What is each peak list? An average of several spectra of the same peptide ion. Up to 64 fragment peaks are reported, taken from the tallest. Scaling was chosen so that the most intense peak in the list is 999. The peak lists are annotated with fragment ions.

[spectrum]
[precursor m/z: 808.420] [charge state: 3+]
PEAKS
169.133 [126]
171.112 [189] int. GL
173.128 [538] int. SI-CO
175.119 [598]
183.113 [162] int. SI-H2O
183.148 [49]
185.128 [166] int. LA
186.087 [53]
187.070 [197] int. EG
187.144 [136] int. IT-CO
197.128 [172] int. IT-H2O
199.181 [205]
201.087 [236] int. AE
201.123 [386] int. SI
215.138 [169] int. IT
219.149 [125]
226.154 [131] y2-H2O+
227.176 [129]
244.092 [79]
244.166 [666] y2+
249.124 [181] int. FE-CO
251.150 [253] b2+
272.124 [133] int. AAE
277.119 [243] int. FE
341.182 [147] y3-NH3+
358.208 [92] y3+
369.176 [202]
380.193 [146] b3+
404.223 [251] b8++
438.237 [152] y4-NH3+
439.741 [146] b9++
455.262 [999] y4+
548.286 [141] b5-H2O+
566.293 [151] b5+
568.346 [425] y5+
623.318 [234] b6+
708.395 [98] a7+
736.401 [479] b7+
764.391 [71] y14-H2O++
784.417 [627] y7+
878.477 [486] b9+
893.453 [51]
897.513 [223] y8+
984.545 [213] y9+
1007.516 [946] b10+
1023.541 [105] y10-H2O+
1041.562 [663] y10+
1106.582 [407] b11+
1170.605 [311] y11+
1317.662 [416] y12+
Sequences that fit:
1. LHESVGLAAEVFEGSITDLPNPK [99%]
PTMs: none
Formula: C108H171N27O36
Calculated mass: 2422.2380 Da
Protein match: Dihydrolipoyl dehydrogenase (lpdA, P0A9P0)
Order not shown by the fragments: L1-H2, S4-V5, T17-D18, P22-K23

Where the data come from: The material is from Escherichia coli. Frag. method: HCD.